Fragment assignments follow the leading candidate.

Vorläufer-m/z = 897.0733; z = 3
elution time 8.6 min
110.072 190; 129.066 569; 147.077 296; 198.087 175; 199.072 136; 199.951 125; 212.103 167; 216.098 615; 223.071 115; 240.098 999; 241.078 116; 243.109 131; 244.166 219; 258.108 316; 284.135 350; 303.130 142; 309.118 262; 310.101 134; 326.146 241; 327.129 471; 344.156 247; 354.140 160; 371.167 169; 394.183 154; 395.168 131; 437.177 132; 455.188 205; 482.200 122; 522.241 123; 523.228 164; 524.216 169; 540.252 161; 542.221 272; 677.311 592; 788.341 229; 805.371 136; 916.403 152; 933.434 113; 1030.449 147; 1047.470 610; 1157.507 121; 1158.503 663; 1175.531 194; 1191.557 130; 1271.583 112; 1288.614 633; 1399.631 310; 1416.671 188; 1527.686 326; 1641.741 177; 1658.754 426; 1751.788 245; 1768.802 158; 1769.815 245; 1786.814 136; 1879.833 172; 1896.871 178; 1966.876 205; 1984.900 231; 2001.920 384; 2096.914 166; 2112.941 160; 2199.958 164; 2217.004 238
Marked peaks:
y(1)+ +Q	147.077
y(2)+ +H	284.135
y(4)+ +QQ	540.252
y(5)+ +H	677.311
y(6)+ +Q	805.371
y(7)+ +Q	933.434
y(8)+ +N	1047.470
y(9)+ +Q	1175.531
y(10)+ +L	1288.614
y(11)+ +Q	1416.671
y(16)+	2001.920
y(18)+ +SQ	2217.004
b(2)+ +EQ	258.108
y(1)-H2O+	129.066
y(3)-H2O+	394.183
y(3)-NH3+	395.168
y(3)-NH3++	198.087
y(4)-H2O+	522.241
y(4)-NH3+	523.228
y(6)-NH3+	788.341
y(7)-NH3+	916.403
y(8)-NH3+	1030.449
y(9)-NH3+	1158.503
y(10)-NH3+	1271.583
y(13)-NH3+	1641.741
y(14)-NH3+	1769.815
y(16)-NH3+	1984.900
y(17)-NH3+	2112.941
b(2)-H2O+	240.098
b(3)-H2O+	327.129
b(4)-H2O+	455.188
b(5)-H2O+	542.221
int(QS)	216.098
int(QN)	243.109
int(SQS)	303.130
int(QSQ-H2O)	326.146
int(QSQ)	344.156
int(QQN)	371.167
imm H	110.072
Match: EQSQSQSQQNQQLQNQQHQQHQ (99%)
Mods: none | Chemical formula: C105H165N41O43 | Calculated mass: 2688.1985 Da | Mass error: -0.2 ppm | Matched intensity: 71% | Protein match: Protein lethal(2)essential for life (724449, A0A7M7G737) | Position in protein: 207-228 | Peptide ends: one end was not made by the enzyme

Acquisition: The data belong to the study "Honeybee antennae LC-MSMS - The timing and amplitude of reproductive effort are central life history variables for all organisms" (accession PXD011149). This sample is of Apis mellifera origin. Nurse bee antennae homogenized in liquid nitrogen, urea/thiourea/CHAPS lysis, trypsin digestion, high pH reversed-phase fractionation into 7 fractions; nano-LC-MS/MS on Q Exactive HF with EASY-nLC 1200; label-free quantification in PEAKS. Proteolysis was carried out with trypsin.